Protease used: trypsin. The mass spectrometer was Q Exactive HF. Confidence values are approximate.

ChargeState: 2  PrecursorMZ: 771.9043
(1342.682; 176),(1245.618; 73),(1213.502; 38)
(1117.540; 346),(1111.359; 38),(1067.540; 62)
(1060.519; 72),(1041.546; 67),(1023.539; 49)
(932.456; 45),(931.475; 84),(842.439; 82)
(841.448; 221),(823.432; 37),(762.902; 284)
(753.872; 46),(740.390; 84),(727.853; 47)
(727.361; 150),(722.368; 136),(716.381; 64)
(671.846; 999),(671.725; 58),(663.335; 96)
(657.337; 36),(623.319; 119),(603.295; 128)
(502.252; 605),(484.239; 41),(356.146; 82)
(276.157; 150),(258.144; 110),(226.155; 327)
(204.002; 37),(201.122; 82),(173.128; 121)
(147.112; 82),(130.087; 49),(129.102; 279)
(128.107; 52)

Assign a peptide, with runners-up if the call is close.
VTPKGESQLTPEEK
Probability correct: 0.99

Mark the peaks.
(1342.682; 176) y12,(1245.618; 73) y11,(1213.502; 38) ?
(1117.540; 346) y10,(1111.359; 38) ?,(1067.540; 62) ?
(1060.519; 72) y9,(1041.546; 67) b10,(1023.539; 49) b10-H2O
(932.456; 45) ?,(931.475; 84) y8,(842.439; 82) ?
(841.448; 221) ?,(823.432; 37) ?,(762.902; 284) p-H2O 2+
(753.872; 46) ?,(740.390; 84) ?,(727.853; 47) ?
(727.361; 150) ?,(722.368; 136) y13 2+,(716.381; 64) y6
(671.846; 999) y12 2+,(671.725; 58) ?,(663.335; 96) y12-NH3 2+
(657.337; 36) ?,(623.319; 119) y11 2+,(603.295; 128) y5
(502.252; 605) y4,(484.239; 41) y4-H2O,(356.146; 82) internal PEE
(276.157; 150) y2,(258.144; 110) y2-H2O,(226.155; 327) internal PK
(204.002; 37) ?,(201.122; 82) b2,(173.128; 121) a2
(147.112; 82) y1,(130.087; 49) y1-NH3,(129.102; 279) y1-H2O
(128.107; 52) ?

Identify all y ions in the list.
y1, y2, y4, y5, y6, y8, y9, y10, y11, y12 and y13.

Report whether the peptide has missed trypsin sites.
1: after K4.

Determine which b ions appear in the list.
b2 and b10.